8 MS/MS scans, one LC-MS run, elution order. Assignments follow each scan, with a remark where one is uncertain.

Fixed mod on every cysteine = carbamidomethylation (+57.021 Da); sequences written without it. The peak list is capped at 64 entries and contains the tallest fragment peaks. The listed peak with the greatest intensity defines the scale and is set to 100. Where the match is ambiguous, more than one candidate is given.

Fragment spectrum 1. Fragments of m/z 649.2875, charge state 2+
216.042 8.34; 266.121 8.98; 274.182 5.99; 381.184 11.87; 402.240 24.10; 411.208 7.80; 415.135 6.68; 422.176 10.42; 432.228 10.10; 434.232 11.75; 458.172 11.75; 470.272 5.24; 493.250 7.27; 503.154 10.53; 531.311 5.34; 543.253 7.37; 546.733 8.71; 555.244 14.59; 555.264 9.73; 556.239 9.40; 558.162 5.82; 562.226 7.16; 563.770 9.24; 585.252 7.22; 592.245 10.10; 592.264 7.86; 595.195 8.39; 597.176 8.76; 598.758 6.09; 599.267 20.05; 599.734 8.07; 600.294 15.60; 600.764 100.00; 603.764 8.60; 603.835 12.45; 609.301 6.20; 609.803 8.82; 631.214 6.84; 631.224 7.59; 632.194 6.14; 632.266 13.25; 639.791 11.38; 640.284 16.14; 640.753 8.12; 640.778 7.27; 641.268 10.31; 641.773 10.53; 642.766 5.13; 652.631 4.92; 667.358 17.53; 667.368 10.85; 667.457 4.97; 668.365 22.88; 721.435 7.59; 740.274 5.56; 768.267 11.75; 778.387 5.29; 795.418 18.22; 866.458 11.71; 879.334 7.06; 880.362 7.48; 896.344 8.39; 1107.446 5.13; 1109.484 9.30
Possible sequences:
1. TSY(ph)AQHQQVR, 0.99
Mods: phosphorylation on Y3; Share of listed intensity explained: 30%; Residues whose order the peaks leave open: Q8-V9
Fragment annotation:
216.042 8.34 "immonium Y(ph)"; 266.121 8.98 "none"; 274.182 5.99 "none"; 381.184 11.87 "none"; 402.240 24.10 "y3"; 411.208 7.80 "none"; 415.135 6.68 "none"; 422.176 10.42 "none"; 432.228 10.10 "none"; 434.232 11.75 "none"; 458.172 11.75 "none"; 470.272 5.24 "none"; 493.250 7.27 "HQQV internal"; 503.154 10.53 "b4"; 531.311 5.34 "none"; 543.253 7.37 "none"; 546.733 8.71 "y8-NH3^2"; 555.244 14.59 "y8^2"; 555.264 9.73 "none"; 556.239 9.40 "none"; 558.162 5.82 "none"; 562.226 7.16 "b9^2"; 563.770 9.24 "none"; 585.252 7.22 "none"; 592.245 10.10 "none"; 592.264 7.86 "none"; 595.195 8.39 "none"; 597.176 8.76 "none"; 598.758 6.09 "y9^2"; 599.267 20.05 "none"; 599.734 8.07 "none"; 600.294 15.60 "p-H3PO4^2"; 600.764 100.00 "none"; 603.764 8.60 "none"; 603.835 12.45 "none"; 609.301 6.20 "none"; 609.803 8.82 "none"; 631.214 6.84 "b5"; 631.224 7.59 "none"; 632.194 6.14 "none"; 632.266 13.25 "none"; 639.791 11.38 "none"; 640.284 16.14 "p-H2O^2"; 640.753 8.12 "none"; 640.778 7.27 "p-NH3^2"; 641.268 10.31 "none"; 641.773 10.53 "none"; 642.766 5.13 "none"; 652.631 4.92 "none"; 667.358 17.53 "none"; 667.368 10.85 "y5"; 667.457 4.97 "none"; 668.365 22.88 "none"; 721.435 7.59 "none"; 740.274 5.56 "a6"; 768.267 11.75 "b6"; 778.387 5.29 "y6-NH3"; 795.418 18.22 "y6"; 866.458 11.71 "y7"; 879.334 7.06 "none"; 880.362 7.48 "none"; 896.344 8.39 "b7"; 1107.446 5.13 "none"; 1109.484 9.30 "y8"

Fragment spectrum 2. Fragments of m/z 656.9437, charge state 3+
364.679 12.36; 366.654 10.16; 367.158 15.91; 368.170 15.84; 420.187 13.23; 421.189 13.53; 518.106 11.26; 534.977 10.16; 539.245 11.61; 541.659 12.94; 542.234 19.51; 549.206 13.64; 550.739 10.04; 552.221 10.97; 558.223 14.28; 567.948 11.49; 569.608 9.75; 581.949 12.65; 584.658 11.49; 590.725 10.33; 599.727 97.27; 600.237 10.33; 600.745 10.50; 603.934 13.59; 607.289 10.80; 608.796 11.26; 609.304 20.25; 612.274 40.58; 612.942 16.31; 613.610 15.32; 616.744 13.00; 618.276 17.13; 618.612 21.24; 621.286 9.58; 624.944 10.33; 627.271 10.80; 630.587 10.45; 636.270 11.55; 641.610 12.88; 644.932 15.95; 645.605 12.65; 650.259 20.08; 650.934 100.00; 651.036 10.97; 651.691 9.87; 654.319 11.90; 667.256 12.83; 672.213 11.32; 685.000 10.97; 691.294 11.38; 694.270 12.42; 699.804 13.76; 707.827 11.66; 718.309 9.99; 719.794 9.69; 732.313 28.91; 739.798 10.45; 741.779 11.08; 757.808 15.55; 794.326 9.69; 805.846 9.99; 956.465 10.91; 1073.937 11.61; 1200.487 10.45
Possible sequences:
1. QPASAQSTPSTT(ph)PHSS(ph)PK, 0.30
2. QPASAQSTPSTT(ph)PHS(ph)SPK, 0.10
3. QPASAQSTPS(ph)TTPHSS(ph)PK, 0.10
The peaks do not settle the modification site.
Fragment annotation, taking the likeliest candidate:
364.679 12.36 "none"; 366.654 10.16 "y6^2"; 367.158 15.91 "b4-NH3"; 368.170 15.84 "none"; 420.187 13.23 "none"; 421.189 13.53 "none"; 518.106 11.26 "none"; 534.977 10.16 "none"; 539.245 11.61 "none"; 541.659 12.94 "none"; 542.234 19.51 "none"; 549.206 13.64 "none"; 550.739 10.04 "y10-H3PO4^2"; 552.221 10.97 "none"; 558.223 14.28 "none"; 567.948 11.49 "none"; 569.608 9.75 "none"; 581.949 12.65 "none"; 584.658 11.49 "none"; 590.725 10.33 "y10-H2O^2"; 599.727 97.27 "y10^2"; 600.237 10.33 "none"; 600.745 10.50 "none"; 603.934 13.59 "none"; 607.289 10.80 "none"; 608.796 11.26 "none"; 609.304 20.25 "none"; 612.274 40.58 "none"; 612.942 16.31 "none"; 613.610 15.32 "none"; 616.744 13.00 "none"; 618.276 17.13 "none"; 618.612 21.24 "none"; 621.286 9.58 "none"; 624.944 10.33 "none"; 627.271 10.80 "none"; 630.587 10.45 "none"; 636.270 11.55 "none"; 641.610 12.88 "none"; 644.932 15.95 "none"; 645.605 12.65 "none"; 650.259 20.08 "y11^2"; 650.934 100.00 "p-H2O^3"; 651.036 10.97 "none"; 651.691 9.87 "none"; 654.319 11.90 "none"; 667.256 12.83 "none"; 672.213 11.32 "none"; 685.000 10.97 "none"; 691.294 11.38 "none"; 694.270 12.42 "none"; 699.804 13.76 "none"; 707.827 11.66 "none"; 718.309 9.99 "none"; 719.794 9.69 "none"; 732.313 28.91 "y6"; 739.798 10.45 "none"; 741.779 11.08 "none"; 757.808 15.55 "y13^2"; 794.326 9.69 "none"; 805.846 9.99 "none"; 956.465 10.91 "none"; 1073.937 11.61 "none"; 1200.487 10.45 "none"

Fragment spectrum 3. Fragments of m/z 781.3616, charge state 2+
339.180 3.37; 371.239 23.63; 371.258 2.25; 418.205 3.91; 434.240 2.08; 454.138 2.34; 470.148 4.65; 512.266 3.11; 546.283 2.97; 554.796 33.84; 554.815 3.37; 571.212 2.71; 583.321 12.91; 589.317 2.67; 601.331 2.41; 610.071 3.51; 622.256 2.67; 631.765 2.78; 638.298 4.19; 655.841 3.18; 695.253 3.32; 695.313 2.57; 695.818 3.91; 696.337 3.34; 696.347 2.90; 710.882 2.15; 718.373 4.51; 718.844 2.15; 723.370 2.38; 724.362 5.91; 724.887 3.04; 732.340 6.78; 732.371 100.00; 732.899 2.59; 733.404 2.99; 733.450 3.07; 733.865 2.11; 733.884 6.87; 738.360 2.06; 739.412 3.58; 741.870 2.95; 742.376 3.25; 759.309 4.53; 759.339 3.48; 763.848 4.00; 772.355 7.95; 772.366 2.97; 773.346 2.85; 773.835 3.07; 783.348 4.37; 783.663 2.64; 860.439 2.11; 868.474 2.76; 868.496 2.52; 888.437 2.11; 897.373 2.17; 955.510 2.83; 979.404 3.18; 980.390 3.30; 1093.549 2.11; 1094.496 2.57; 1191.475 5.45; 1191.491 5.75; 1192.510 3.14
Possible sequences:
1. TANS(ph)PGSGARPDPVR, 0.98
Mods: phosphorylation on S4; Share of listed intensity explained: 58%; Residues whose order the peaks leave open: T1-A2, P5-S7, G8-A9, P11-D12, P13-R15
Fragment annotation:
339.180 3.37 "none"; 371.239 23.63 "y3"; 371.258 2.25 "none"; 418.205 3.91 "none"; 434.240 2.08 "y8^2"; 454.138 2.34 "b4"; 470.148 4.65 "none"; 512.266 3.11 "none"; 546.283 2.97 "y11-NH3^2"; 554.796 33.84 "y11^2"; 554.815 3.37 "none"; 571.212 2.71 "none"; 583.321 12.91 "y5"; 589.317 2.67 "y12-H3PO4^2"; 601.331 2.41 "none"; 610.071 3.51 "none"; 622.256 2.67 "none"; 631.765 2.78 "none"; 638.298 4.19 "y12^2"; 655.841 3.18 "none"; 695.253 3.32 "b7"; 695.313 2.57 "y13^2"; 695.818 3.91 "y13^2+i"; 696.337 3.34 "none"; 696.347 2.90 "none"; 710.882 2.15 "none"; 718.373 4.51 "none"; 718.844 2.15 "none"; 723.370 2.38 "none"; 724.362 5.91 "none"; 724.887 3.04 "none"; 732.340 6.78 "none"; 732.371 100.00 "p-H3PO4^2"; 732.899 2.59 "none"; 733.404 2.99 "none"; 733.450 3.07 "none"; 733.865 2.11 "none"; 733.884 6.87 "none"; 738.360 2.06 "none"; 739.412 3.58 "y6"; 741.870 2.95 "none"; 742.376 3.25 "none"; 759.309 4.53 "none"; 759.339 3.48 "none"; 763.848 4.00 "none"; 772.355 7.95 "p-H2O^2"; 772.366 2.97 "none"; 773.346 2.85 "none"; 773.835 3.07 "none"; 783.348 4.37 "none"; 783.663 2.64 "none"; 860.439 2.11 "none"; 868.474 2.76 "none"; 868.496 2.52 "none"; 888.437 2.11 "none"; 897.373 2.17 "none"; 955.510 2.83 "none"; 979.404 3.18 "b10"; 980.390 3.30 "none"; 1093.549 2.11 "none"; 1094.496 2.57 "none"; 1191.475 5.45 "b12"; 1191.491 5.75 "none"; 1192.510 3.14 "none"

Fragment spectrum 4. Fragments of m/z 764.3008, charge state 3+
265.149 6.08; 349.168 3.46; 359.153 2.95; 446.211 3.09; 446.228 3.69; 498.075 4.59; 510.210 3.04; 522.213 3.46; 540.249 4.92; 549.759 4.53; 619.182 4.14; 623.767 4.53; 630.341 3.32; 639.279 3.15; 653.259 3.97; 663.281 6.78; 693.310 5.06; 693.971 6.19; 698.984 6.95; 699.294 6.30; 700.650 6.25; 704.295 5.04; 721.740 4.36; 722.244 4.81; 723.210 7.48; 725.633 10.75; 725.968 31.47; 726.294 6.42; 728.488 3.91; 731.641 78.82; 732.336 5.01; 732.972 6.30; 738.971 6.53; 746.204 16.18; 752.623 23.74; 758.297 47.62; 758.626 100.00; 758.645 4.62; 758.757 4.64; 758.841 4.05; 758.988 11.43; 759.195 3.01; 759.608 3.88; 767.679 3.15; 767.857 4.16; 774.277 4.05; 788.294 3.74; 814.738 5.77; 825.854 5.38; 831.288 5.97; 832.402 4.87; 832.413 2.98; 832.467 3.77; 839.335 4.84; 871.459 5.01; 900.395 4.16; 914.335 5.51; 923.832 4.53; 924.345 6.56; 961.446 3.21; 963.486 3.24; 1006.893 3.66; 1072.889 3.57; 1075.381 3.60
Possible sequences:
1. QRGS(ph)ETGS(ph)ETHESDLAPSDK, 0.30
2. QRGS(ph)ETGSET(ph)HESDLAPSDK, 0.25
3. QRGSETGS(ph)ET(ph)HESDLAPSDK, 0.15
4. QRGS(ph)ET(ph)GSETHESDLAPSDK, 0.10
The peaks do not settle the modification site.
Fragment annotation, taking the likeliest candidate:
265.149 6.08 "none"; 349.168 3.46 "y3"; 359.153 2.95 "none"; 446.211 3.09 "none"; 446.228 3.69 "y4"; 498.075 4.59 "none"; 510.210 3.04 "none"; 522.213 3.46 "none"; 540.249 4.92 "b5-H3PO4"; 549.759 4.53 "y10^2"; 619.182 4.14 "none"; 623.767 4.53 "none"; 630.341 3.32 "y6"; 639.279 3.15 "none"; 653.259 3.97 "none"; 663.281 6.78 "none"; 693.310 5.06 "none"; 693.971 6.19 "none"; 698.984 6.95 "none"; 699.294 6.30 "none"; 700.650 6.25 "none"; 704.295 5.04 "none"; 721.740 4.36 "b12-NH3^2"; 722.244 4.81 "b6-NH3"; 723.210 7.48 "none"; 725.633 10.75 "none"; 725.968 31.47 "none"; 726.294 6.42 "none"; 728.488 3.91 "none"; 731.641 78.82 "p-H3PO4^3"; 732.336 5.01 "none"; 732.972 6.30 "none"; 738.971 6.53 "none"; 746.204 16.18 "none"; 752.623 23.74 "none"; 758.297 47.62 "p-H2O^3"; 758.626 100.00 "p-NH3^3"; 758.645 4.62 "none"; 758.757 4.64 "none"; 758.841 4.05 "none"; 758.988 11.43 "none"; 759.195 3.01 "none"; 759.608 3.88 "none"; 767.679 3.15 "none"; 767.857 4.16 "none"; 774.277 4.05 "none"; 788.294 3.74 "none"; 814.738 5.77 "none"; 825.854 5.38 "none"; 831.288 5.97 "b14^2"; 832.402 4.87 "y8"; 832.413 2.98 "none"; 832.467 3.77 "none"; 839.335 4.84 "none"; 871.459 5.01 "none"; 900.395 4.16 "none"; 914.335 5.51 "b16-H2O^2"; 923.832 4.53 "none"; 924.345 6.56 "none"; 961.446 3.21 "y9"; 963.486 3.24 "none"; 1006.893 3.66 "none"; 1072.889 3.57 "b19^2"; 1075.381 3.60 "none"

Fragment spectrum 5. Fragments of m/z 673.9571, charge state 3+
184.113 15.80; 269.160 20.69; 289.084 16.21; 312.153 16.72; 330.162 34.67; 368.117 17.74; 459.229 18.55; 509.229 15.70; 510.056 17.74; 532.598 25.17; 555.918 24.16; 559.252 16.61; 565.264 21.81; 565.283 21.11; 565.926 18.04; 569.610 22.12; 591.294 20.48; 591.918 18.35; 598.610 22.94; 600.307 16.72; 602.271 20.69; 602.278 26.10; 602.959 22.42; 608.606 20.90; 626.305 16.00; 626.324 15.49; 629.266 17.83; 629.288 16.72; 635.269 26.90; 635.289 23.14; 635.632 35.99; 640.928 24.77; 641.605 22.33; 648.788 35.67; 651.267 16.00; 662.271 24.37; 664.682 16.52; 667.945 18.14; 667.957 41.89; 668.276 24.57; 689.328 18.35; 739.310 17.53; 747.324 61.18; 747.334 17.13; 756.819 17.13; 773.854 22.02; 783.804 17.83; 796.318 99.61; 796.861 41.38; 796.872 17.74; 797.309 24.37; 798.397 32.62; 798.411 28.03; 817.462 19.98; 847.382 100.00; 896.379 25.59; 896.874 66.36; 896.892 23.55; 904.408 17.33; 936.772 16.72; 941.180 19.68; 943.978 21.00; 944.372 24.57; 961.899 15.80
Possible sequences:
1. VETVS(ph)QPSES(ph)PKDTIDK, 0.75
2. VETVS(ph)QPS(ph)ESPKDTIDK, 0.10
The peaks do not settle the modification site.
Fragment annotation, taking the likeliest candidate:
184.113 15.80 "none"; 269.160 20.69 "none"; 289.084 16.21 "none"; 312.153 16.72 "b3-H2O"; 330.162 34.67 "b3"; 368.117 17.74 "none"; 459.229 18.55 "none"; 509.229 15.70 "none"; 510.056 17.74 "none"; 532.598 25.17 "none"; 555.918 24.16 "none"; 559.252 16.61 "none"; 565.264 21.81 "none"; 565.283 21.11 "none"; 565.926 18.04 "none"; 569.610 22.12 "none"; 591.294 20.48 "y5"; 591.918 18.35 "none"; 598.610 22.94 "none"; 600.307 16.72 "none"; 602.271 20.69 "none"; 602.278 26.10 "none"; 602.959 22.42 "none"; 608.606 20.90 "none"; 626.305 16.00 "b6-H3PO4"; 626.324 15.49 "none"; 629.266 17.83 "none"; 629.288 16.72 "none"; 635.269 26.90 "none"; 635.289 23.14 "none"; 635.632 35.99 "none"; 640.928 24.77 "none"; 641.605 22.33 "none"; 648.788 35.67 "y11^2"; 651.267 16.00 "none"; 662.271 24.37 "none"; 664.682 16.52 "none"; 667.945 18.14 "none"; 667.957 41.89 "p-H2O^3"; 668.276 24.57 "p-NH3^3"; 689.328 18.35 "none"; 739.310 17.53 "none"; 747.324 61.18 "none"; 747.334 17.13 "y13-H3PO4^2"; 756.819 17.13 "none"; 773.854 22.02 "none"; 783.804 17.83 "none"; 796.318 99.61 "y13^2"; 796.861 41.38 "y14-H3PO4^2"; 796.872 17.74 "none"; 797.309 24.37 "none"; 798.397 32.62 "none"; 798.411 28.03 "none"; 817.462 19.98 "none"; 847.382 100.00 "y15-H3PO4^2"; 896.379 25.59 "y15^2"; 896.874 66.36 "none"; 896.892 23.55 "none"; 904.408 17.33 "none"; 936.772 16.72 "none"; 941.180 19.68 "none"; 943.978 21.00 "none"; 944.372 24.57 "none"; 961.899 15.80 "none"

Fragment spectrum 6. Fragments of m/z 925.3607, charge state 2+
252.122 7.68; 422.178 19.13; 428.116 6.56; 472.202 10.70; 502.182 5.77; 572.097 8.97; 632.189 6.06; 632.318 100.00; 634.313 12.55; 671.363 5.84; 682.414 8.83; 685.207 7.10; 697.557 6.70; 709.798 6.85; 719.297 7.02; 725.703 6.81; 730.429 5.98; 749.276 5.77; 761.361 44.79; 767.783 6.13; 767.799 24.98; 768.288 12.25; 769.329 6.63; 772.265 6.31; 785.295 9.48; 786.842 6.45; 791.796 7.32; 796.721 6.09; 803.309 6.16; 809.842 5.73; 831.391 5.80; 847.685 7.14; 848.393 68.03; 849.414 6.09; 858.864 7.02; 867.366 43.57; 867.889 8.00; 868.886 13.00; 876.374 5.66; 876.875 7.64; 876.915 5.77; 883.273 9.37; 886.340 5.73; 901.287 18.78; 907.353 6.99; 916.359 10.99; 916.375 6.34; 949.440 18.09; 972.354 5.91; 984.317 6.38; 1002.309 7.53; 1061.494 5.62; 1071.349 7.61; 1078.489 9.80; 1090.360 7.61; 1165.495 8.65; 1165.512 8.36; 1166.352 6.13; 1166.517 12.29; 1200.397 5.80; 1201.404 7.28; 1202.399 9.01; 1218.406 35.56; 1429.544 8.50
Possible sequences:
1. DSISS(ph)DSETSEPLSCR, 0.55
2. DSIS(ph)SDSETSEPLSCR, 0.35
3. DS(ph)ISSDSETSEPLSCR, 0.10
The peaks do not settle the modification site.
Fragment annotation, taking the likeliest candidate:
252.122 7.68 "none"; 422.178 19.13 "y3"; 428.116 6.56 "none"; 472.202 10.70 "b5-H3PO4"; 502.182 5.77 "none"; 572.097 8.97 "none"; 632.189 6.06 "none"; 632.318 100.00 "y5"; 634.313 12.55 "none"; 671.363 5.84 "none"; 682.414 8.83 "none"; 685.207 7.10 "b6"; 697.557 6.70 "none"; 709.798 6.85 "none"; 719.297 7.02 "none"; 725.703 6.81 "none"; 730.429 5.98 "none"; 749.276 5.77 "none"; 761.361 44.79 "y6"; 767.783 6.13 "y13^2"; 767.799 24.98 "none"; 768.288 12.25 "none"; 769.329 6.63 "none"; 772.265 6.31 "none"; 785.295 9.48 "none"; 786.842 6.45 "none"; 791.796 7.32 "none"; 796.721 6.09 "none"; 803.309 6.16 "b8-H3PO4"; 809.842 5.73 "none"; 831.391 5.80 "none"; 847.685 7.14 "none"; 848.393 68.03 "y7"; 849.414 6.09 "none"; 858.864 7.02 "none"; 867.366 43.57 "none"; 867.889 8.00 "none"; 868.886 13.00 "none"; 876.374 5.66 "p-H3PO4^2"; 876.875 7.64 "p-H3PO4^2+i"; 876.915 5.77 "none"; 883.273 9.37 "b8-H2O"; 886.340 5.73 "none"; 901.287 18.78 "b8"; 907.353 6.99 "none"; 916.359 10.99 "p-H2O^2"; 916.375 6.34 "none"; 949.440 18.09 "y8"; 972.354 5.91 "none"; 984.317 6.38 "b9-H2O"; 1002.309 7.53 "none"; 1061.494 5.62 "none"; 1071.349 7.61 "b10-H2O"; 1078.489 9.80 "y9"; 1090.360 7.61 "none"; 1165.495 8.65 "none"; 1165.512 8.36 "y10"; 1166.352 6.13 "none"; 1166.517 12.29 "none"; 1200.397 5.80 "b11-H2O"; 1201.404 7.28 "b11-H2O+i"; 1202.399 9.01 "b11-H2O+2i"; 1218.406 35.56 "b11"; 1429.544 8.50 "y12-H2O"

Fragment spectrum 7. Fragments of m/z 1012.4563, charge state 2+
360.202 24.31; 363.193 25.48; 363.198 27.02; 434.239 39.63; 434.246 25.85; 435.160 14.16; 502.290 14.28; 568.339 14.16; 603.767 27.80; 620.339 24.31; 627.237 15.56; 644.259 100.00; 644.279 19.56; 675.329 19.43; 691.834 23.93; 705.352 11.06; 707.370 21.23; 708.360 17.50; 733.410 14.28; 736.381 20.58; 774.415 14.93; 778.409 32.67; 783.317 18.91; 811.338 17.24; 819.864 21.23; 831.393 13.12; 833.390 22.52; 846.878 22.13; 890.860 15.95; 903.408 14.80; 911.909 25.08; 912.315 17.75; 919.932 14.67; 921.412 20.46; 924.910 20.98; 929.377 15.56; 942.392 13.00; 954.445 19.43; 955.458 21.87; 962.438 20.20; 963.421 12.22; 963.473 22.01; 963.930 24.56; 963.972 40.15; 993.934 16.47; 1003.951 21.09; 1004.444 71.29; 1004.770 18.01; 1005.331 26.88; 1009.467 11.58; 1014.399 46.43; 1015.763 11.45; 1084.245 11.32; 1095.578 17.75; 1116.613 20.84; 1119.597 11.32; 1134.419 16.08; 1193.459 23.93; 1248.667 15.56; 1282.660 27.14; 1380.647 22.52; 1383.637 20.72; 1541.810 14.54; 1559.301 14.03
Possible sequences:
1. ANNSQEPS(ph)PQLASSVASTR, 0.90
Mods: phosphorylation on S8; Share of listed intensity explained: 30%; Residues whose order the peaks leave open: A1-N2, N3-E6, P7-S8, P9-L11, S14-V15, S17-R19
Fragment annotation:
360.202 24.31 "none"; 363.193 25.48 "none"; 363.198 27.02 "y3"; 434.239 39.63 "y4"; 434.246 25.85 "none"; 435.160 14.16 "none"; 502.290 14.28 "none"; 568.339 14.16 "none"; 603.767 27.80 "none"; 620.339 24.31 "y6"; 627.237 15.56 "b6-NH3"; 644.259 100.00 "b6"; 644.279 19.56 "none"; 675.329 19.43 "none"; 691.834 23.93 "none"; 705.352 11.06 "none"; 707.370 21.23 "y7"; 708.360 17.50 "none"; 733.410 14.28 "none"; 736.381 20.58 "none"; 774.415 14.93 "none"; 778.409 32.67 "y8"; 783.317 18.91 "none"; 811.338 17.24 "none"; 819.864 21.23 "none"; 831.393 13.12 "none"; 833.390 22.52 "none"; 846.878 22.13 "none"; 890.860 15.95 "none"; 903.408 14.80 "none"; 911.909 25.08 "none"; 912.315 17.75 "none"; 919.932 14.67 "y17^2"; 921.412 20.46 "none"; 924.910 20.98 "none"; 929.377 15.56 "none"; 942.392 13.00 "none"; 954.445 19.43 "none"; 955.458 21.87 "none"; 962.438 20.20 "none"; 963.421 12.22 "none"; 963.473 22.01 "p-H3PO4^2"; 963.930 24.56 "none"; 963.972 40.15 "p-H3PO4^2+i"; 993.934 16.47 "none"; 1003.951 21.09 "p-NH3^2"; 1004.444 71.29 "none"; 1004.770 18.01 "none"; 1005.331 26.88 "none"; 1009.467 11.58 "none"; 1014.399 46.43 "none"; 1015.763 11.45 "none"; 1084.245 11.32 "none"; 1095.578 17.75 "none"; 1116.613 20.84 "y11"; 1119.597 11.32 "none"; 1134.419 16.08 "none"; 1193.459 23.93 "none"; 1248.667 15.56 "none"; 1282.660 27.14 "y13-H3PO4"; 1380.647 22.52 "y13"; 1383.637 20.72 "none"; 1541.810 14.54 "none"; 1559.301 14.03 "none"

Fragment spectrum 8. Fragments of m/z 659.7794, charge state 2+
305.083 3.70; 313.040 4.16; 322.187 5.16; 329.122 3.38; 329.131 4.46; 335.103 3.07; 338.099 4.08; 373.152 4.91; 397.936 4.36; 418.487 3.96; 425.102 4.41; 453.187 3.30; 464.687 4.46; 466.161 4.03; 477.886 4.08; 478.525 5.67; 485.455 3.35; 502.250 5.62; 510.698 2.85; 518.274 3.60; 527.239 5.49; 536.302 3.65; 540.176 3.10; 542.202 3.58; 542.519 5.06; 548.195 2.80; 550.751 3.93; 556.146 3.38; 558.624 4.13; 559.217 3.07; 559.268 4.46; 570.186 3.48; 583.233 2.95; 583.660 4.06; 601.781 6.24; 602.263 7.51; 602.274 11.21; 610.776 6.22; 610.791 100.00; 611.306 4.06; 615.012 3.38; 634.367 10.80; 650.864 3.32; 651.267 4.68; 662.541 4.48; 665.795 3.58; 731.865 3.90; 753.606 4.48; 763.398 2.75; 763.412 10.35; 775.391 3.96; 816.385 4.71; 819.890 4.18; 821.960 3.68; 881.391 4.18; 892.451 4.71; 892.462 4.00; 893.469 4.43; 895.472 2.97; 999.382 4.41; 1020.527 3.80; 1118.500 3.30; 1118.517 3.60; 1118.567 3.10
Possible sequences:
1. MS(ph)QEEVNVFR, 0.99
Mods: phosphorylation on S2; Share of listed intensity explained: 40%; Residues whose order the peaks leave open: M1-Q3, V6-V8, F9-R10
Fragment annotation:
305.083 3.70 "none"; 313.040 4.16 "none"; 322.187 5.16 "y2"; 329.122 3.38 "none"; 329.131 4.46 "b3-H3PO4"; 335.103 3.07 "none"; 338.099 4.08 "none"; 373.152 4.91 "none"; 397.936 4.36 "none"; 418.487 3.96 "none"; 425.102 4.41 "none"; 453.187 3.30 "none"; 464.687 4.46 "none"; 466.161 4.03 "none"; 477.886 4.08 "none"; 478.525 5.67 "none"; 485.455 3.35 "none"; 502.250 5.62 "y8-NH3^2"; 510.698 2.85 "none"; 518.274 3.60 "y4-NH3"; 527.239 5.49 "none"; 536.302 3.65 "none"; 540.176 3.10 "none"; 542.202 3.58 "none"; 542.519 5.06 "none"; 548.195 2.80 "none"; 550.751 3.93 "none"; 556.146 3.38 "b4"; 558.624 4.13 "none"; 559.217 3.07 "none"; 559.268 4.46 "none"; 570.186 3.48 "none"; 583.233 2.95 "none"; 583.660 4.06 "none"; 601.781 6.24 "none"; 602.263 7.51 "none"; 602.274 11.21 "none"; 610.776 6.22 "none"; 610.791 100.00 "p-H3PO4^2"; 611.306 4.06 "none"; 615.012 3.38 "none"; 634.367 10.80 "y5"; 650.864 3.32 "none"; 651.267 4.68 "p-NH3^2"; 662.541 4.48 "none"; 665.795 3.58 "none"; 731.865 3.90 "none"; 753.606 4.48 "none"; 763.398 2.75 "none"; 763.412 10.35 "y6"; 775.391 3.96 "none"; 816.385 4.71 "none"; 819.890 4.18 "none"; 821.960 3.68 "none"; 881.391 4.18 "none"; 892.451 4.71 "y7"; 892.462 4.00 "none"; 893.469 4.43 "none"; 895.472 2.97 "none"; 999.382 4.41 "none"; 1020.527 3.80 "none"; 1118.500 3.30 "none"; 1118.517 3.60 "none"; 1118.567 3.10 "none"

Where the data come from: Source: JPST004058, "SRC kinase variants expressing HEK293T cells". Sample from Homo sapiens. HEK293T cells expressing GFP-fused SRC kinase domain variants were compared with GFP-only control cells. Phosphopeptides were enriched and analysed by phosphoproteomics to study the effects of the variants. Experimental condition: strain: HEK293T; material: cell lysate; extract: TiO2 phosphopeptide enrichment. Cleaved with trypsin.